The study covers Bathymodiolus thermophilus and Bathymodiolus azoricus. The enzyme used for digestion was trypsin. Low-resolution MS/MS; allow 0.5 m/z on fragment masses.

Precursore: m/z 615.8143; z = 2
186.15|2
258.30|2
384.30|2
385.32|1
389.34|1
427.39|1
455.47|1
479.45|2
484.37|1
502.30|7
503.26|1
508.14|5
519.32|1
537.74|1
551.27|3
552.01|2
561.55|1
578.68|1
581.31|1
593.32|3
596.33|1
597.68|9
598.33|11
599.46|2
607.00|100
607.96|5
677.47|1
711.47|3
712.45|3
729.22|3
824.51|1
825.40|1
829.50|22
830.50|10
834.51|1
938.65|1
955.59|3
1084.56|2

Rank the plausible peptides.
ESGKPDDIIEK
Match probability: 99%

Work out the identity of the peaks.
p-18^2+ (607.00), y7 (829.50), y7 13C (830.50), y4 (502.30), y9^2+ (508.14), b7-17 (712.45), b7 (729.22), b7-18 (711.47), b9 (955.59), y10^2+ (551.27), y4 13C (503.26)

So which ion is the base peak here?
m/z 607.00 is identified as p-18^2+, representing the whole peptide after loss of water.

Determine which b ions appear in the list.
b7 and b9.